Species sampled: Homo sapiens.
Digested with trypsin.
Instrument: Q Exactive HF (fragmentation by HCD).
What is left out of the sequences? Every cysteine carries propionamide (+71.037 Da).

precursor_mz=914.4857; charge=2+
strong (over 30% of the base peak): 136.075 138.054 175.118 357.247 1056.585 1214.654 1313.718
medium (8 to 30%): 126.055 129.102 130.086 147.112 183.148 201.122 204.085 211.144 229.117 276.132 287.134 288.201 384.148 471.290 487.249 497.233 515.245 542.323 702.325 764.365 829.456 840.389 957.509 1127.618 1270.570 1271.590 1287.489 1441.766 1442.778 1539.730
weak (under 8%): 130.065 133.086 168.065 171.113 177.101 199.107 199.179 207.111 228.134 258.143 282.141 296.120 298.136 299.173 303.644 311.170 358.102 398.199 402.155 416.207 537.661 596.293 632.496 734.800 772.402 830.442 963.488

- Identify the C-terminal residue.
  The residue is lysine (K).

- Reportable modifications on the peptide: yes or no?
  No.

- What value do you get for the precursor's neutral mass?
  Taking the proton mass 1.00728 off the m/z and then multiplying by 2 gives 1826.957 Da.

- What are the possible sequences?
  DLSAGAVSAVQCIANPIK, secure

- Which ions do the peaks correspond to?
  129.102 = y_1-H2O | 130.086 = y_1-NH3 | 147.112 = y_1 | 171.113 = internal-AV | 183.148 = internal-PI-CO | 201.122 = a_2 | 211.144 = internal-PI | 228.134 = internal-VQ | 229.117 = b_2 | 258.143 = internal-AVS | 287.134 = internal-SAGA | 298.136 = b_3-H2O | 357.247 = y_3 | 471.290 = y_4 | 487.249 = a_6 | 497.233 = b_6-H2O | 515.245 = b_6 | 542.323 = y_5 | 596.293 = b_7-H2O | 829.456 = y_7 | 957.509 = y_8 | 1056.585 = y_9 | 1127.618 = y_10 | 1214.654 = y_11 | 1313.718 = y_12 | 1441.766 = y_14

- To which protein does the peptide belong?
  Isoaspartyl peptidase/L-asparaginase (ASRGL1, Q7L266), residues 86 to 103.